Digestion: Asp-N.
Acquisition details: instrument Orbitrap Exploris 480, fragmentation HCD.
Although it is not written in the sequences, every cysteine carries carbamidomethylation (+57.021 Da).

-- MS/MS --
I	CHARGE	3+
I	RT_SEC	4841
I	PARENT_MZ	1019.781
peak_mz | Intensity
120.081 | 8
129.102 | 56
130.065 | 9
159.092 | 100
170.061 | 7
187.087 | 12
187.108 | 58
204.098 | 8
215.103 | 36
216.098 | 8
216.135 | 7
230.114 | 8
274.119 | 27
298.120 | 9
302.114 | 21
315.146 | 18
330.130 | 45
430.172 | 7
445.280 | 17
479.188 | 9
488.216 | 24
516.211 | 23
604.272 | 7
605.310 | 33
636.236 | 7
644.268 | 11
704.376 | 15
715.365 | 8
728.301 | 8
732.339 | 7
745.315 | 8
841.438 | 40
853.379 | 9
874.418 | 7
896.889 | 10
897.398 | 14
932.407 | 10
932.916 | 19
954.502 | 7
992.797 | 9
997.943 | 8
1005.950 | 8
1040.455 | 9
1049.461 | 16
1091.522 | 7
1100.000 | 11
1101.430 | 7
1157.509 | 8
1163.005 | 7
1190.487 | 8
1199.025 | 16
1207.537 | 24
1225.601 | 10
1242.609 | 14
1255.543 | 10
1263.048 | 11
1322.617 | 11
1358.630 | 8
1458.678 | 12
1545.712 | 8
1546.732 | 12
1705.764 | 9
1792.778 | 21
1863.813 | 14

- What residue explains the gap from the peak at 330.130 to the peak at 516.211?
  The spacing of 186.081 matches tryptophan (W), whose residue mass is 186.079.

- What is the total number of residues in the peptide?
  Its length is 26 residues.

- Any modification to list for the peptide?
  No, nothing to report.

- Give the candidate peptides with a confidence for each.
  DVDWQTNTSFASCSTDQCIHVCKLNA (prob. 99%)

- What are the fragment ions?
  204.10: y2 | 445.28: y4 | 605.31: y5 | 704.38: y6 | 841.44: y7 | 1242.61: y10 | 1458.68: y12 | 1545.71: y13 | 1705.76: y14 | 853.38: y14++ | 1792.78: y15 | 896.89: y15++ | 1863.81: y16 | 932.41: y16++ | 1005.95: y17++ | 1049.46: y18++ | 1100.00: y19++ | 1207.54: y21++ | 215.10: b2 | 330.13: b3 | 516.21: b4 | 644.27: b5 | 745.32: b6 | 1225.60: y10-NH3 | 1040.46: y18-H2O++ | 1199.03: y21-NH3++ | 1263.05: y22-NH3++ | 728.30: b6-NH3 | 187.11: a2 | 488.22: a4 | 216.10: int(TN) | 230.11: int(QT) | 274.12: int(DW-CO) | 302.11: int(DW) | 315.15: int(WQ) | 430.17: int(DWQ) | 120.08: F immonium | 159.09: W immonium | 897.40: y15++ iso1 | 932.92: y16++ iso1

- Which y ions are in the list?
  y2, y4, y5, y6, y7, y10, y12, y13, y14, y15, y16, y17, y18, y19 and y21.

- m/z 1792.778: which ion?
  The peak at m/z 1792.778 is assigned to y15, which represents the last 15 residues (SCSTDQCIHVCKLNA), charge 1+.

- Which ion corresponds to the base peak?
  The ion W immonium gives the peak at m/z 159.092; it corresponds to the immonium ion of tryptophan.

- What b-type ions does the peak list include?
  b2, b3, b4, b5 and b6.